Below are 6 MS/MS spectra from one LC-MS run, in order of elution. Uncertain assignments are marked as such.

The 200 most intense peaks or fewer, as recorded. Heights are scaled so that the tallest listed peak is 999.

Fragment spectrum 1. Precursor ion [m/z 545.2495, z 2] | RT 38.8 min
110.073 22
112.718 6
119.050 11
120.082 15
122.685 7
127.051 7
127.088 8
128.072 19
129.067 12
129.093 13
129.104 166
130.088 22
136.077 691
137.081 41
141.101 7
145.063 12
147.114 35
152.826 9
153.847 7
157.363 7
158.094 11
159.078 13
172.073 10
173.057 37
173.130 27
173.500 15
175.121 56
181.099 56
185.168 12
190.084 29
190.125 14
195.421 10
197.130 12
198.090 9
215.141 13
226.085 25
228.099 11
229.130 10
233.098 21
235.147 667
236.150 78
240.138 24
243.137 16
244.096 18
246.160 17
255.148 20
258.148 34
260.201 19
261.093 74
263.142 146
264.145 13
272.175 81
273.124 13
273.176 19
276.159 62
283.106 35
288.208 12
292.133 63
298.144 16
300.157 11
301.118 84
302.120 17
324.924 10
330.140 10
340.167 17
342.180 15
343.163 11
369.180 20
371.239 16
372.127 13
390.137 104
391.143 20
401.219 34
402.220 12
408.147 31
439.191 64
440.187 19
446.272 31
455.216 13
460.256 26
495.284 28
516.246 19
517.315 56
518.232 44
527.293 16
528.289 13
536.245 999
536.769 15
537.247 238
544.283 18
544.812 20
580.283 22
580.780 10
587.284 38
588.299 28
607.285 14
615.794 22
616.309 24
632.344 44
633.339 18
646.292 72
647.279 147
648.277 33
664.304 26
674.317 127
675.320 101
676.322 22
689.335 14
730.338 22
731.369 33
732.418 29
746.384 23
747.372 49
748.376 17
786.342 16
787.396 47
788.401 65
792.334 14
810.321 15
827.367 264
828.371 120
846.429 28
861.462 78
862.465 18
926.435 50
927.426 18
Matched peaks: y1-H2O = 129.104, y1-NH3 = 130.088, Imm-Y = 136.077, Imm-Y M+1 = 137.081, y1 = 147.114, internal PM[+31.9898]-CO = 233.098, a2 = 235.147, a2 M+1 = 236.150, y2-H2O = 258.148, internal PM[+31.9898] = 261.093, b2 = 263.142, b2 M+1 = 264.145, y2 = 276.159, internal YQ = 292.133, internal PM[+31.9898]E-H2O = 372.127, internal PM[+31.9898]E = 390.137, internal PM[+31.9898]E M+1 = 391.143, y3 = 439.191, y4-H2O = 518.232, y4 = 536.245, y4 M+1 = 537.247, y5-H2O = 646.292, y5-NH3 = 647.279, y5-NH3 M+1 = 648.277, y5 = 664.304, y6 = 827.367, y6 M+1 = 828.371, y7 = 926.435
Putative peptide: YVYQPM[+31.9898]EK
Posterior probability: 90%
Mods: dioxidation on M6
Chemical formula: C49H72N10O16S

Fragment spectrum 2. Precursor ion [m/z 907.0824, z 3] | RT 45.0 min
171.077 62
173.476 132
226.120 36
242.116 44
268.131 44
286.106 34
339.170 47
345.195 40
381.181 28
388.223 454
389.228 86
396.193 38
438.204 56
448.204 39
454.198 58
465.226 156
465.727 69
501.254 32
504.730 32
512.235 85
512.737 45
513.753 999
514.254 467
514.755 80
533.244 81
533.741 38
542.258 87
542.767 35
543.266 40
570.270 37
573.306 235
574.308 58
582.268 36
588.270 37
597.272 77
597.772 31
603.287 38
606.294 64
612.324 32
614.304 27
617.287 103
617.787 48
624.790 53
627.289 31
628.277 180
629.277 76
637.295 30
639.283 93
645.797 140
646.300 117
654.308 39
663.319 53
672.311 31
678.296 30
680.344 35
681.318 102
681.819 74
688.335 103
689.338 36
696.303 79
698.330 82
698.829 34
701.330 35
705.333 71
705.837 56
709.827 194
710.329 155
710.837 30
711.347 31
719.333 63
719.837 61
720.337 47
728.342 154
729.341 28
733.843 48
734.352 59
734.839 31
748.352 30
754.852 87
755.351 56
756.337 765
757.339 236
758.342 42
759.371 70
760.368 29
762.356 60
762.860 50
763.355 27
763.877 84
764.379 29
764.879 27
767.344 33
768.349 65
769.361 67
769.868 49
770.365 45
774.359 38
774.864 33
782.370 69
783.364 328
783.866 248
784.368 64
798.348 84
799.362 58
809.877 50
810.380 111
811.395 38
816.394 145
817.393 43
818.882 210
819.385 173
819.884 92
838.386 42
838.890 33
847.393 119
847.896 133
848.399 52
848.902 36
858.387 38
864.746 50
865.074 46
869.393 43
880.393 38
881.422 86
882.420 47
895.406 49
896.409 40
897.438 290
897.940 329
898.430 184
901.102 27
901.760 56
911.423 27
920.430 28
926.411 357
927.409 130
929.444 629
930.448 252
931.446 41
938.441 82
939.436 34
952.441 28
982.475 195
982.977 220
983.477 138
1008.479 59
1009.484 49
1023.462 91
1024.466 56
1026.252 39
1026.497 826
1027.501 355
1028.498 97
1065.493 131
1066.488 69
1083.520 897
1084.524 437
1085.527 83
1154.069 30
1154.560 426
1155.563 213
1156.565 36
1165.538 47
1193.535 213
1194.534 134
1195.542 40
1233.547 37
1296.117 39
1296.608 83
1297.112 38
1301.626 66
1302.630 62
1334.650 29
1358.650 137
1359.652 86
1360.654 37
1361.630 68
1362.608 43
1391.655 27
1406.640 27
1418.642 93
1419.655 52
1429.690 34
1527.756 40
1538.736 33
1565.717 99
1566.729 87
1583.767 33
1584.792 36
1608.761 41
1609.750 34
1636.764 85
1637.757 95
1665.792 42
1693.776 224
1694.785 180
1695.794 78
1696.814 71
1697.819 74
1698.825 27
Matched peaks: internal P[+15.9949]G = 171.077, internal GPA = 226.120, b3 = 242.116, internal P[+15.9949]GP = 268.131, internal P[+15.9949]GD = 286.106, internal P[+15.9949]GPA = 339.170, internal P[+15.9949]GPP[+15.9949] = 381.181, y4 = 388.223, y4 M+1 = 389.228, internal P[+15.9949]GPAG = 396.193, internal P[+15.9949]GPP[+15.9949]G = 438.204, internal PP[+15.9949]GAD = 454.198, y10(2+) = 465.226, y10(2+) M+1 = 465.727, internal PAGFAG = 501.254, b11(2+) = 512.235, b11(2+) M+1 = 512.737, y11(2+) = 513.753, y11(2+) M+1 = 514.254, y11(2+) M+2 = 514.755, y12(2+) = 542.258, internal P[+15.9949]GPAGF = 543.266, b6 = 570.270, y6 = 573.306, y6 M+1 = 574.308, b13-H2O(2+) = 588.270, b13(2+) = 597.272, b13(2+) M+1 = 597.772, b7 = 627.289, internal P[+15.9949]GDRGE = 628.277, internal P[+15.9949]GDRGE M+1 = 629.277, b14(2+) = 645.797, b14(2+) M+1 = 646.300, b15-H2O(2+) = 672.311, b15(2+) = 681.318, b15(2+) M+1 = 681.819, y7 = 688.335, y7 M+1 = 689.338, b16(2+) = 709.827, b16(2+) M+1 = 710.329, a8 = 728.342, a8 M+1 = 729.341, b8 = 756.337, b8 M+1 = 757.339, b8 M+2 = 758.342, y8 = 759.371, y8 M+1 = 760.368, y17(2+) = 763.877, y17(2+) M+1 = 764.379, y17(2+) M+2 = 764.879, b17-H2O(2+) = 774.359, b17-H2O(2+) M+1 = 774.864, b17(2+) = 783.364, b17(2+) M+1 = 783.866, b17(2+) M+2 = 784.368, y9-NH3 = 799.362, b18-H2O(2+) = 809.877, y9 = 816.394, y9 M+1 = 817.393, b18(2+) = 818.882, b18(2+) M+1 = 819.385, b18(2+) M+2 = 819.884, b19-H2O(2+) = 838.386, b19-H2O(2+) M+1 = 838.890, b19(2+) = 847.393, b19(2+) M+1 = 847.896, b19(2+) M+2 = 848.399, b19(2+) M+3 = 848.902, b9 = 869.393, y20(2+) = 897.438, y20(2+) M+1 = 897.940, b10 = 926.411, b10 M+1 = 927.409, y10 = 929.444, y10 M+1 = 930.448, y10 M+2 = 931.446, b21(2+) = 952.441, y22(2+) = 982.475, y22(2+) M+1 = 982.977, y22(2+) M+2 = 983.477, y11-H2O = 1008.479, y11-H2O M+1 = 1009.484, b11 = 1023.462, b11 M+1 = 1024.466, y11 = 1026.497, y11 M+1 = 1027.501, y11 M+2 = 1028.498, y12 = 1083.520, y12 M+1 = 1084.524, y12 M+2 = 1085.527, y13 = 1154.560, y13 M+1 = 1155.563, y13 M+2 = 1156.565, a13 = 1165.538, b13 = 1193.535, b13 M+1 = 1194.534, b13 M+2 = 1195.542, y28(2+) = 1296.117, y28(2+) M+1 = 1296.608, y28(2+) M+2 = 1297.112, y14 = 1301.626, y14 M+1 = 1302.630, y15 = 1358.650, y15 M+1 = 1359.652, y15 M+2 = 1360.654, b15 = 1361.630, b16 = 1418.642, b16 M+1 = 1419.655, y16 = 1429.690, b17 = 1565.717, b17 M+1 = 1566.729, y18 = 1583.767, a18 = 1608.761, b18 = 1636.764, b18 M+1 = 1637.757, a19 = 1665.792, b19 = 1693.776, b19 M+1 = 1694.785, b19 M+2 = 1695.794
Putative peptide: GAP[+15.9949]GDRGEP[+15.9949]GPP[+15.9949]GPAGFAGPP[+15.9949]GADGQP[+15.9949]GAK
Posterior probability: 70%
Close rivals: none of these, probability 30%

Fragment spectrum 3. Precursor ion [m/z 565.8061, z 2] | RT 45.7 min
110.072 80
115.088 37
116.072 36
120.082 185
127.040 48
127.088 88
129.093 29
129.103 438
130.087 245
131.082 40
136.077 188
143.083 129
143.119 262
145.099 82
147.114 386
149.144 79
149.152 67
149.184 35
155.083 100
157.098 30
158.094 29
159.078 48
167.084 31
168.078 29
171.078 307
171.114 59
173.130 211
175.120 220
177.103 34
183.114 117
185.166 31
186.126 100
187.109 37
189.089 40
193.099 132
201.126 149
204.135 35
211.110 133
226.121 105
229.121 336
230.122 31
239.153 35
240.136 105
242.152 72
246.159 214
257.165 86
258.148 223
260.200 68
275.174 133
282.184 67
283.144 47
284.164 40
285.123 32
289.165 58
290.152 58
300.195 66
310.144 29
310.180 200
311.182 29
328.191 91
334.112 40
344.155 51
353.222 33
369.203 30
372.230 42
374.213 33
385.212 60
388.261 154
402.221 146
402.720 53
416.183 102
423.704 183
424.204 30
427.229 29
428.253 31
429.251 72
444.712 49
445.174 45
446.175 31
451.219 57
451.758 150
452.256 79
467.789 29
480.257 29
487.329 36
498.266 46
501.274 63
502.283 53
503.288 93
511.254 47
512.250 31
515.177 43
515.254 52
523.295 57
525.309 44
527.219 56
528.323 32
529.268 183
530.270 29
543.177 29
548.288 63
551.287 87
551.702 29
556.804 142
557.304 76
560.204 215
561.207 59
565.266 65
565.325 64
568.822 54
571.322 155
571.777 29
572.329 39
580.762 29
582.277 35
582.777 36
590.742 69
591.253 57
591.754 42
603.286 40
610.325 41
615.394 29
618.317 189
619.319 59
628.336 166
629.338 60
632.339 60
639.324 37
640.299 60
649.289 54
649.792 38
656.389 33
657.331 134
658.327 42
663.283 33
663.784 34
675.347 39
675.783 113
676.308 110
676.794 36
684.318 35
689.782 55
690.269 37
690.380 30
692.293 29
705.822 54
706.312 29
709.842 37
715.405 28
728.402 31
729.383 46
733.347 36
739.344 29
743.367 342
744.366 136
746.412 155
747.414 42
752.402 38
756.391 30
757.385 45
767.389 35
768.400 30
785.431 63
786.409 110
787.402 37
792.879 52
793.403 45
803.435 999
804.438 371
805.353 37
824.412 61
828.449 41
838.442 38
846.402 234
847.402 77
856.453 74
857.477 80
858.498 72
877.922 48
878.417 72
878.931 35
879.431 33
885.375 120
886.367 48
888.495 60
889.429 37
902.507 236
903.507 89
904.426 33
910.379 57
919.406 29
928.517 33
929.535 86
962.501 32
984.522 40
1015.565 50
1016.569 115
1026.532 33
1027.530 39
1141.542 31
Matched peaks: y1-H2O = 129.103, y1-NH3 = 130.087, y1 = 147.114, internal VG = 157.098, internal GK = 186.126, a2 = 201.126, b2-H2O = 211.110, b2 = 229.121, b2 M+1 = 230.122, internal IQ = 242.152, y2-H2O = 257.165, y2-NH3 = 258.148, y2 = 275.174, a3 = 300.195, b3-H2O = 310.180, b3-H2O M+1 = 311.182, b3 = 328.191, b4 = 385.212, y3 = 388.261, y7(2+) = 402.221, y7(2+) M+1 = 402.720, internal GKDD = 416.183, y8(2+) = 451.758, y8(2+) M+1 = 452.256, y4 = 503.288, p-H2O(2+) = 556.804, p-H2O(2+) M+1 = 557.304, b6-H2O = 610.325, y5 = 618.317, y5 M+1 = 619.319, b6 = 628.336, b6 M+1 = 629.338, y6-H2O = 728.402, y6-NH3 = 729.383, b7 = 743.367, b7 M+1 = 744.366, y6 = 746.412, y6 M+1 = 747.414, y7-H2O = 785.431, y7-NH3 = 786.409, y7 = 803.435, y7 M+1 = 804.438, b8-H2O = 838.442, b8 = 856.453, y8 = 902.507, y8 M+1 = 903.507
Putative peptide: [+27.9949]-VTVGKDDIQK
Posterior probability: 85%
Close rivals: none of these, probability 15%
Mods: formylation on the N-terminus
Chemical formula: C48H83N13O18

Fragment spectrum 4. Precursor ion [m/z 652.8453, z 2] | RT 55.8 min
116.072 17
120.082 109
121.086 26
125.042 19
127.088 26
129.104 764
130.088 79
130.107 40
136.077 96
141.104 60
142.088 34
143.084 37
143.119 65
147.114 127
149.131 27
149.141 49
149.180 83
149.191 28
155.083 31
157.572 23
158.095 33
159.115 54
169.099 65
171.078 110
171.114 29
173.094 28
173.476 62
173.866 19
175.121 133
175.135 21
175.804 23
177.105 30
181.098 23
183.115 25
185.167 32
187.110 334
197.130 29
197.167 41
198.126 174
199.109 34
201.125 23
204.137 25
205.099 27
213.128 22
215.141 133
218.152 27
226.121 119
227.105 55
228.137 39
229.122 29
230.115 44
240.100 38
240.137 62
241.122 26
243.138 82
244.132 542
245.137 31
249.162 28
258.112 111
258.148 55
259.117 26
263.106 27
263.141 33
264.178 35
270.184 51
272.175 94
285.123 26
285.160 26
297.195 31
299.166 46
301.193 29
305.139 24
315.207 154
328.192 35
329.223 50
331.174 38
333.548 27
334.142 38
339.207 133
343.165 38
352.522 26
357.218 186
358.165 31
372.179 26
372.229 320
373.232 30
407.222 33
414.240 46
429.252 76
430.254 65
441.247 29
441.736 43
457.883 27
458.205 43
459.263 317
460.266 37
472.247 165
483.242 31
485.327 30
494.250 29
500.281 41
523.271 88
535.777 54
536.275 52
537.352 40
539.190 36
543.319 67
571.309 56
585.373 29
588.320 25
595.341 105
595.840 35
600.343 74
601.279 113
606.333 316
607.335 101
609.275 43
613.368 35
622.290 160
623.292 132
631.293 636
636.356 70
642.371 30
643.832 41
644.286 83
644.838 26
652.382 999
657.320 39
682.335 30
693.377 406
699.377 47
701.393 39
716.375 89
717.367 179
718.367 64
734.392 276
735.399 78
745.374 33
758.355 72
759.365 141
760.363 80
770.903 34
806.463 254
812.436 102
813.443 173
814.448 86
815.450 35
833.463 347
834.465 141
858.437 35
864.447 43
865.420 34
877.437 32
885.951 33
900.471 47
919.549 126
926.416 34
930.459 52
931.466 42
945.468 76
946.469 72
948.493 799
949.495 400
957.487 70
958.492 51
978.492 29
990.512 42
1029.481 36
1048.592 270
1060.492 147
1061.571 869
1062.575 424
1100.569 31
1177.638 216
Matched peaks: Imm-F = 120.082, Imm-F M+1 = 121.086, internal GP-CO = 127.088, y1-H2O = 129.104, y1-NH3 = 130.088, y1-H2O M+1 = 130.107, internal PA-CO = 141.104, y1 = 147.114, internal GP = 155.083, internal PA = 169.099, y2-NH3 = 201.125, y2 = 218.152, b2-H2O = 226.121, b2-NH3 = 227.105, internal VQ = 228.137, internal LD = 229.122, b2 = 244.132, b2 M+1 = 245.137, y3-H2O = 297.195, y3 = 315.207, internal LDV = 328.192, a3 = 329.223, b3-H2O = 339.207, internal DVQ = 343.165, b3 = 357.218, y4 = 372.229, y4 M+1 = 373.232, y5-H2O = 441.247, y5 = 459.263, y5 M+1 = 460.266, b4 = 472.247, y6-H2O = 588.320, y6 = 606.333, y6 M+1 = 607.335, b6 = 699.377, y7-H2O = 716.375, y7-NH3 = 717.367, y7-NH3 M+1 = 718.367, y7 = 734.392, y7 M+1 = 735.399, y8 = 833.463, y8 M+1 = 834.465, y9 = 948.493, y9 M+1 = 949.495, y10 = 1061.571, y10 M+1 = 1062.575
Putative peptide: GK[+58.0055]LDVQFSGPAK
Posterior probability: 65%
Close rivals: none of these, probability 35%

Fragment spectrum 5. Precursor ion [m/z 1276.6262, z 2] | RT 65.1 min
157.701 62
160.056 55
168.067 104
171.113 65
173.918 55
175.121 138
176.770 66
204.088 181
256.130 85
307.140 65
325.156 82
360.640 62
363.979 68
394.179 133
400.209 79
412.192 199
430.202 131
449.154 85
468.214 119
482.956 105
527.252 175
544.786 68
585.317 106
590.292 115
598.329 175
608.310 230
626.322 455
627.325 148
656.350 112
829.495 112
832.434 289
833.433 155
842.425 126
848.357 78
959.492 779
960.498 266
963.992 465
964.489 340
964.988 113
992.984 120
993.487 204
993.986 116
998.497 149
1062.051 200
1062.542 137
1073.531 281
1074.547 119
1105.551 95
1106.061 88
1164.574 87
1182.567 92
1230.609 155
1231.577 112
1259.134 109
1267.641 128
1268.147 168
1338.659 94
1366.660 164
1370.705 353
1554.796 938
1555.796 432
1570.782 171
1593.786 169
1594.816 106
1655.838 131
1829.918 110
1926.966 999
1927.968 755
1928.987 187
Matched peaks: y1 = 175.121, b3 = 256.130, b4-H2O = 325.156, b5-H2O = 412.192, b5 = 430.202, b6 = 527.252, a7 = 598.329, b7-H2O = 608.310, b7 = 626.322, b7 M+1 = 627.325, y9 = 959.492, y9 M+1 = 960.498, y19(2+) = 963.992, y19(2+) M+1 = 964.489, y19(2+) M+2 = 964.988, b11 = 998.497, y21(2+) = 1062.051, y10 = 1073.531, y22(2+) = 1105.551, y22(2+) M+1 = 1106.061, b13-H2O = 1164.574, b13 = 1182.567, p-H2O(2+) = 1267.641, p-H2O(2+) M+1 = 1268.147, b15 = 1366.660, y13 = 1370.705, y15 = 1554.796, y15 M+1 = 1555.796, b17 = 1593.786, y16 = 1655.838, y18 = 1829.918, y19 = 1926.966, y19 M+1 = 1927.968, y19 M+2 = 1928.987
Putative peptide: PASSSPVPSSTPSPSLNPGSTEEAIR
Posterior probability: 99%
Mods: none
Chemical formula: C107H174N30O42

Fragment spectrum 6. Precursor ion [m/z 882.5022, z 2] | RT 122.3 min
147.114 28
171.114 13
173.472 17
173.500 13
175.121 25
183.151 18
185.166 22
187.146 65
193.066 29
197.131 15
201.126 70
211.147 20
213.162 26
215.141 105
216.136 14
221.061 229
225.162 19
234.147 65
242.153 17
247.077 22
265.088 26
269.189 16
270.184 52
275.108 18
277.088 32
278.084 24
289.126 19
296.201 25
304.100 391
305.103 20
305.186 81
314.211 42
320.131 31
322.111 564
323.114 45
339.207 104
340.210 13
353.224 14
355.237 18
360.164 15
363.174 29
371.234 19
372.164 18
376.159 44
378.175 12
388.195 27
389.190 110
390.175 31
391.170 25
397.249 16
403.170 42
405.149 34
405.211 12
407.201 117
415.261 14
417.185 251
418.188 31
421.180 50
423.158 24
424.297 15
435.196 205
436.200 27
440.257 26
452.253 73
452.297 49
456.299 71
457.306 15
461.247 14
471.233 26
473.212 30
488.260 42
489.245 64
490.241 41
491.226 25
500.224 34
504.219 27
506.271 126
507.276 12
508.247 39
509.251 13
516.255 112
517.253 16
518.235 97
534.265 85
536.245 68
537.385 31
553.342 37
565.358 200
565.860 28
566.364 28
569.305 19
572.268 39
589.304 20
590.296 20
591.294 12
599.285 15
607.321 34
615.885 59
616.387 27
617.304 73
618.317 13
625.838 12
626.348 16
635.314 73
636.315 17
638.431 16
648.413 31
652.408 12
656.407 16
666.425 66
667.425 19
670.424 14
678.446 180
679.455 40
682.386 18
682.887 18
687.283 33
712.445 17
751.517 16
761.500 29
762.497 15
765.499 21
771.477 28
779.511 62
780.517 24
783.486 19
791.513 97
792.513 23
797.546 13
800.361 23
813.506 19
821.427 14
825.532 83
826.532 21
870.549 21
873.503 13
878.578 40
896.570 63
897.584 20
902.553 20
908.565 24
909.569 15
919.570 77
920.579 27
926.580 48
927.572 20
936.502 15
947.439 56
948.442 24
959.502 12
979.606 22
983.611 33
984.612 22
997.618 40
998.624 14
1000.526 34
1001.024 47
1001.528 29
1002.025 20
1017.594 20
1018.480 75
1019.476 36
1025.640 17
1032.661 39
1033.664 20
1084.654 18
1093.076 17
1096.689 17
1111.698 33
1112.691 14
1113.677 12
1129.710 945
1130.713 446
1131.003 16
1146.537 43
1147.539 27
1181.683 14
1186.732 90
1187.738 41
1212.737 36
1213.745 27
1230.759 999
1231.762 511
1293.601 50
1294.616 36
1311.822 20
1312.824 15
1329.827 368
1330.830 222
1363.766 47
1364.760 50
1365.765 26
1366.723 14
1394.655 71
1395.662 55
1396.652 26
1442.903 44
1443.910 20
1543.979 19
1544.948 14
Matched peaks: y1 = 147.114, internal PL-CO = 183.151, internal LV-CO = 185.166, internal TL-CO = 187.146, a2 = 193.066, internal TL-H2O = 197.131, internal VT = 201.126, internal PL = 211.147, internal LV = 213.162, internal TL = 215.141, y2-H2O = 216.136, b2 = 221.061, y2 = 234.147, internal LQ = 242.153, internal M[+31.9898]T-H2O = 247.077, internal M[+31.9898]T = 265.088, internal TLV-H2O = 296.201, b3-H2O = 304.100, b3-H2O M+1 = 305.103, y3 = 305.186, internal TLV = 314.211, b3 = 322.111, b3 M+1 = 323.114, internal PLQ = 339.207, internal PLQ M+1 = 340.210, internal LQL = 355.237, internal M[+31.9898]TL-H2O = 360.164, internal M[+31.9898]TL = 378.175, a4 = 407.201, internal TLVT = 415.261, b4-H2O = 417.185, b4-H2O M+1 = 418.188, b4 = 435.196, b4 M+1 = 436.200, internal TPLQ = 440.257, y4 = 452.253, a5 = 506.271, a5 M+1 = 507.276, b5-H2O = 516.255, b5 = 534.265, y10(2+) = 565.358, y10(2+) M+1 = 565.860, y10(2+) M+2 = 566.364, a6 = 607.321, y11(2+) = 615.885, y11(2+) M+1 = 616.387, b6-H2O = 617.304, b6 = 635.314, b6 M+1 = 636.315, y12-H2O(2+) = 656.407, y7 = 791.513, y7 M+1 = 792.513, p-H2O(2+) = 873.503, y8-NH3 = 902.553, y8 = 919.570, y8 M+1 = 920.579, y9 = 1032.661, y9 M+1 = 1033.664, y10-H2O = 1111.698, y10-H2O M+1 = 1112.691, y10 = 1129.710, y10 M+1 = 1130.713, b11-H2O = 1181.683, y11-H2O = 1212.737, y11-H2O M+1 = 1213.745, y11 = 1230.759, y11 M+1 = 1231.762, y12-H2O = 1311.822, y12-H2O M+1 = 1312.824, y12 = 1329.827, y12 M+1 = 1330.830, y13 = 1442.903, y13 M+1 = 1443.910
Putative peptide: GM[+31.9898]TLVTPLQLLLFASK
Posterior probability: 85%
Close rivals: none of these, probability 15%
Mods: dioxidation on M2
Chemical formula: C81H138N18O23S

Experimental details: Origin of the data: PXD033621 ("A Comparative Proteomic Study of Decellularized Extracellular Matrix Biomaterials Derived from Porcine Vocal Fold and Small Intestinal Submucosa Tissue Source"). Origin (species): Sus scrofa. Recorded for this sample: material: small intestinal submucosa; treatment: decellularized (commercial). Proteolysis was carried out with trypsin. MS used: Orbitrap Fusion.